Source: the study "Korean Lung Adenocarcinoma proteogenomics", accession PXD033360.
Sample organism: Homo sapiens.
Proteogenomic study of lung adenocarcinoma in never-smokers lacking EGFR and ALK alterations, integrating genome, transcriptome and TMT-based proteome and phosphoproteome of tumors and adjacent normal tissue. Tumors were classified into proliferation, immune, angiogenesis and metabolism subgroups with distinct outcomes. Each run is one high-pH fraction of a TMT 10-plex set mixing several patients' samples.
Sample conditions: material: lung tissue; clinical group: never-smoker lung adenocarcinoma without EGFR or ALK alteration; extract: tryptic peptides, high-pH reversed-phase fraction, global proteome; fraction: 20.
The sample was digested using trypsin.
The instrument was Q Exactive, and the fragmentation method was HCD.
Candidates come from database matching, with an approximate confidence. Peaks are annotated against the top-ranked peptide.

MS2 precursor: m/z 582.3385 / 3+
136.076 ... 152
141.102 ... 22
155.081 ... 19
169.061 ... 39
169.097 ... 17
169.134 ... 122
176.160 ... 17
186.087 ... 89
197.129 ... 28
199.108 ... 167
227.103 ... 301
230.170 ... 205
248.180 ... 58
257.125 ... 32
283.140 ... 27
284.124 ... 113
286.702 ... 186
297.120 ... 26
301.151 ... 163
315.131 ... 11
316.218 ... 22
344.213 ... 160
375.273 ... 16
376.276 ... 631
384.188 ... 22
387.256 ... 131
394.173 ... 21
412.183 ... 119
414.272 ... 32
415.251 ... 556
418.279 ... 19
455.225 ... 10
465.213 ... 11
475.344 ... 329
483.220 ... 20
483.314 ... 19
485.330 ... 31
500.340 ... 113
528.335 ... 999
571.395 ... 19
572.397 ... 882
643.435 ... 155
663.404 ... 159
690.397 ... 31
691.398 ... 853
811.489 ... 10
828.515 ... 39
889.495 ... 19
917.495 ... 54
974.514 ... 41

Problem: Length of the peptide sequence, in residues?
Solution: 12 residues long.

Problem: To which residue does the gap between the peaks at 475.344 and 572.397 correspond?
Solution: Observed difference: 97.053. Matching residue: proline (P). Residue mass: 97.053.

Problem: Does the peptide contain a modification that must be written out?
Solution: Yes, report a TMT 6/10/11-plex tag on the N-terminus and a TMT 6/10/11-plex tag on K12.

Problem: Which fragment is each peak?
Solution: 376.276 [y1], 475.344 [y2], 572.397 [y3], 286.702 [y3++], 643.435 [y4], 828.515 [y6], 344.213 [b1], 415.251 [b2], 528.335 [b3], 691.398 [b4], 917.495 [b6], 974.514 [b7], 811.489 [y6-NH3], 316.218 [a1], 387.256 [a2], 500.340 [a3], 663.404 [a4], 889.495 [a6], 141.102 [AP-CO internal], 169.097 [AP internal], 169.134 [PV-CO internal], 186.087 [GQ internal], 197.129 [PV internal], 199.108 [PE-CO internal], 227.103 [PE internal], 257.125 [GQA internal], 284.124 [PEG internal], 297.120 [EGQ-H2O internal], 315.131 [EGQ internal], 412.183 [PEGQ internal], 483.220 [PEGQA internal], 136.076 [imm. Y], 230.170 [whole tag]

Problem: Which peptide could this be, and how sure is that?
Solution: [TMT6plex]-NALYPEGQAPVK[TMT6plex] (99%)

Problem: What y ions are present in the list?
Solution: y1, y2, y3, y4 and y6.

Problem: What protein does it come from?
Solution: Transgelin-2 (TAGLN2, P37802), residues 67 to 78.

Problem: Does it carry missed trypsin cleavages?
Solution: Count: 0.